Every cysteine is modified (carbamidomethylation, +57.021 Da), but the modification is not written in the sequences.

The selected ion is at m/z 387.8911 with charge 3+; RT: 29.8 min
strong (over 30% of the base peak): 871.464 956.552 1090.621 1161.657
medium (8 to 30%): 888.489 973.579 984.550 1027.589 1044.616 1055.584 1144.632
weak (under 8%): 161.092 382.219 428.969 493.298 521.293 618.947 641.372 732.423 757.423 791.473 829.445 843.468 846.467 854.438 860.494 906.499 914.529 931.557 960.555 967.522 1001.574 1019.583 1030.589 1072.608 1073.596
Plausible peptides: {"[-17.0265]-QPRRPRNLAA": 0.90}
Intensity explained: 60%
Bonds covered: 4 of 9
Protein's organism: Homo sapiens
Stretches of unproven order: Q1-R4, P5-N7
Ion assignments: y2 = 161.092 | precursor-NH3+++ = 382.219 | a4 = 493.298 | b4 = 521.293 | y6 = 641.372 | b6-NH3 = 757.423 | a7 = 860.494 | b7-NH3 = 871.464 | b7 = 888.489 | a8 = 973.579 | b8-NH3 = 984.550 | b8 = 1001.574 | a9 = 1044.616 | b9-NH3 = 1055.584 | b9 = 1072.608 | precursor = 1161.657

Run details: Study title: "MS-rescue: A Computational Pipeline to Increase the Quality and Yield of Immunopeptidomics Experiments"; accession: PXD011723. Organism(s): Homo sapiens. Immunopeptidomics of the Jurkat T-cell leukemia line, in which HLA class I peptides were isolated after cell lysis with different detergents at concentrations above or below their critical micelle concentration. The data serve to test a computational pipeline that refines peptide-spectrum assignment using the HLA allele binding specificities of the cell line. Recorded for this sample: strain: Jurkat; material: cells; health: T-cell acute lymphoblastic leukemia; treatment: lysis with Triton X-100; dose: 0.113% (w/v); detergent concentration: high relative to critical micelle concentration; extract: HLA class I immunoprecipitation (W6/32); fraction: pooled even fractions. No protease digestion was performed before the peptides were measured. The measurements were made on Orbitrap Fusion Lumos.